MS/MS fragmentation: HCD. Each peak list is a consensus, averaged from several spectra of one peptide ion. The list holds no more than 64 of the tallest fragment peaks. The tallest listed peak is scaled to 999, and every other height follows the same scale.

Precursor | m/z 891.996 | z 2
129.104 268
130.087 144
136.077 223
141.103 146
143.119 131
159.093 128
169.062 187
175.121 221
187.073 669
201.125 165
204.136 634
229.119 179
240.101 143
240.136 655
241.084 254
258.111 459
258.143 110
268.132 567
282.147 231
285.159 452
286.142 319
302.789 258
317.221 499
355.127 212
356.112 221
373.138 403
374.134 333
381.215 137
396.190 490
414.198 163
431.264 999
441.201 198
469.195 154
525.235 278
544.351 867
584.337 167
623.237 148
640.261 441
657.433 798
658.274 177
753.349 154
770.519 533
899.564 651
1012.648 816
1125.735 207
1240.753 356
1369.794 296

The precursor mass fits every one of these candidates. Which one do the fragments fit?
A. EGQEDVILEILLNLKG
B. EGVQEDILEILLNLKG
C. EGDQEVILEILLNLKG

EGVQEDILEILLNLKG, option B. Matched fragment ions of the b and y series: 11 for A, 15 for B and 11 for C.

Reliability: 0.99
Marked peaks: 204.14 y2 +KG, 317.22 y3 +L, 431.26 y4 +N, 544.35 y5 +L, 657.43 y6 +L, 770.52 y7 +I, 899.56 y8 +E, 1012.65 y9 +L, 1125.74 y10 +I, 1240.75 y11 +D, 1369.79 y12 +E, 187.07 b2 +EG, 286.14 b3 +V, 414.20 b4 +Q, 658.27 b6 +ED, 169.06 b2-18, 268.13 b3-18, 396.19 b4-18, 525.24 b5-18, 640.26 b6-18, 753.35 b7-18, 201.13 int DI-28, 229.12 int DI, 240.10 int QE-18, 258.11 int QE, 285.16 int GVQ, 355.13 int QED-18, 373.14 int QED